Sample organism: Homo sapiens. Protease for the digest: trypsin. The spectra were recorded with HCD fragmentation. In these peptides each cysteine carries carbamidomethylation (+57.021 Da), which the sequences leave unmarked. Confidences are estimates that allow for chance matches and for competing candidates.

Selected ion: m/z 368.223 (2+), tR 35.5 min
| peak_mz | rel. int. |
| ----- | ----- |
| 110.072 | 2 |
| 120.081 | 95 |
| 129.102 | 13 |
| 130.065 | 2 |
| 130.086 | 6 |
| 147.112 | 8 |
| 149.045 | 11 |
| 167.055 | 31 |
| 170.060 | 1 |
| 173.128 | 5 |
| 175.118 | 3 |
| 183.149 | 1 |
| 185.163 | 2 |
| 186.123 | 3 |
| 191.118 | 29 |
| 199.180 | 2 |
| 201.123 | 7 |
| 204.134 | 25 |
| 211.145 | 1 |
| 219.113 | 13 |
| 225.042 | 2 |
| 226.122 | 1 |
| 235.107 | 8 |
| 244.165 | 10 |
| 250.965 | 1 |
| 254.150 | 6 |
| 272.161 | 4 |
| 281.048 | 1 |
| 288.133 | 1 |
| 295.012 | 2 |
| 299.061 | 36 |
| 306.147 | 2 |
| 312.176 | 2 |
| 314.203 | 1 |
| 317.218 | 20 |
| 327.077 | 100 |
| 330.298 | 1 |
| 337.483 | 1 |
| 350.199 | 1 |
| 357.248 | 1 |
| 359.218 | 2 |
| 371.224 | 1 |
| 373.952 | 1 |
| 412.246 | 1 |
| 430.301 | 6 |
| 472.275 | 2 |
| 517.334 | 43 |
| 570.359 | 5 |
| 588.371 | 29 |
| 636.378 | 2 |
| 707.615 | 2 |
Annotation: y1 +K at 147.112, y2 +G at 204.134, y3 +I at 317.218, y4 +L at 430.301, y5 +S at 517.334, y6 +A at 588.371, b2 +FA at 219.113, b3 +S at 306.147, y1-18 at 129.102, y1-17 at 130.086, y2-18 at 186.123, y6-18 at 570.359, b3-18 at 288.133, a2 at 191.118, parent-18^2 at 359.218, internal SL-28 at 173.128, internal SL at 201.123, internal ASL-18 at 254.150, internal ASL at 272.161, immonium F at 120.081
Assignment: FASLIGK
Estimated probability: 98%
Molecular formula: C35H58N8O9
Calculated monoisotopic mass: 734.4327 Da
Share of listed intensity explained: 58%
Protein: Keratin, type II cytoskeletal 80 (KRT80, Q6KB66)
Position in protein: 94-100